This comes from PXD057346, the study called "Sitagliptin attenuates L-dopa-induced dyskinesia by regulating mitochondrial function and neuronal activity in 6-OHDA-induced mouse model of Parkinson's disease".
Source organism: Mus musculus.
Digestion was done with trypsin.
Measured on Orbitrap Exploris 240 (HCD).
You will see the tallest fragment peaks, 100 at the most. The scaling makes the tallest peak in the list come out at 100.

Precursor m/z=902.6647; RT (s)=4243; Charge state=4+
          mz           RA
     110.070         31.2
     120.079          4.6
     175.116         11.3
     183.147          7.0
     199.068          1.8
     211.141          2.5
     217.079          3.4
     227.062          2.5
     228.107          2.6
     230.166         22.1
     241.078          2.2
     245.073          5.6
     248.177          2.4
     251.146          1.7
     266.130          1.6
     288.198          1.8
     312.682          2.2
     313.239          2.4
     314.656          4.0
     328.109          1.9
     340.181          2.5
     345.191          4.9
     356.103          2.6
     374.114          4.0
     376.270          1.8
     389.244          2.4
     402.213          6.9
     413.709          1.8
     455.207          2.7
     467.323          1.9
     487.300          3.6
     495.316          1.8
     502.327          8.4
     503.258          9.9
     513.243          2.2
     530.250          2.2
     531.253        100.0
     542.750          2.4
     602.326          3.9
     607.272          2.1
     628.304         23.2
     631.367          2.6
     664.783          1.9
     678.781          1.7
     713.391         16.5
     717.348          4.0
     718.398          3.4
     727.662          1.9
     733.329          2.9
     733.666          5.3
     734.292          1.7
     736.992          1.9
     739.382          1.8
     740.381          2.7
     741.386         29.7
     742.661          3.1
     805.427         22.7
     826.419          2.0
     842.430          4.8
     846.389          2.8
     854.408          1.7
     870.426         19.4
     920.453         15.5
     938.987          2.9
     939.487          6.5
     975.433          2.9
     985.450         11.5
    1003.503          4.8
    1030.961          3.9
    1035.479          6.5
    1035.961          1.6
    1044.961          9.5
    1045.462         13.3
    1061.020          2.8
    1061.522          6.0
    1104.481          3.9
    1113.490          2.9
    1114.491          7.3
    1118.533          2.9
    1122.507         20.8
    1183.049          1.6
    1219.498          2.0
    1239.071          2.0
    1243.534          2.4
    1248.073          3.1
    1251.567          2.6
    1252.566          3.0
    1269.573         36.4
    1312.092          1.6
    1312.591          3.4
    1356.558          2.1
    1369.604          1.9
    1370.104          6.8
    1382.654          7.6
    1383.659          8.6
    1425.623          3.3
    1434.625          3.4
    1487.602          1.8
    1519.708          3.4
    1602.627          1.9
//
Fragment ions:
mz,ion
175.116,y1
288.198,y2
389.244,y3
502.327,y4
631.367,y5
718.398,y6
805.427,y7
920.453,y8
1035.479,y9
1122.507,y10
1269.573,y11
1382.654,y12
1519.708,y13
938.987,y14++
1003.503,y15++
1061.020,y16++
1118.533,y17++
1183.049,y18++
1312.092,y20++
1369.604,y21++
345.191,b1
402.213,b2
531.253,b3
628.304,b4
741.386,b5
870.426,b6
985.450,b7
1114.491,b8
1243.534,b9
1487.602,b11
1602.627,b12
1044.961,b14++
1113.490,b15++
742.661,b15+++
1251.567,y11-H2O
1425.623,y22-NH3++
513.243,b3-H2O
1035.961,b14-H2O++
1104.481,b15-H2O++
503.258,a3
713.391,a5
842.430,a6
183.147,int PI-CO
199.068,int SE-H2O
211.141,int PI
217.079,int SE
227.062,int EN[Deamidated]-H2O
245.073,int EN[Deamidated]
251.146,int HI
340.181,int EPI
356.103,int EN[Deamidated]E-H2O
374.114,int EN[Deamidated]E
455.207,int PIEN[Deamidated]
467.323,int K[TMT6plex]H-CO
487.300,int EK[TMT6plex]
495.316,int K[TMT6plex]H
602.326,int DEK[TMT6plex]
717.348,int DDEK[TMT6plex]
739.382,int DEK[TMT6plex]H
110.070,imm. H
120.079,imm. F
230.166,intact tag
1045.462,b14++ iso1
1061.522,y16++ iso1
1252.566,y11-H2O iso1
1312.591,y20++ iso1
1383.659,y12 iso1
Top hit: [TMT6plex]-DGEPIEN[Deamidated]EEEDDEK[TMT6plex]HIFSDDSSELTIR
ID confidence: 99%
Modifications: a TMT 6/10/11-plex tag on the N-terminus, deamidation on N7 and a TMT 6/10/11-plex tag on K14; Theoretical neutral mass: 3606.6739 Da; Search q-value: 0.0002; Source protein: Neural cell adhesion molecule 1 (Ncam1, P13595); Measured neutral mass: 3606.630 Da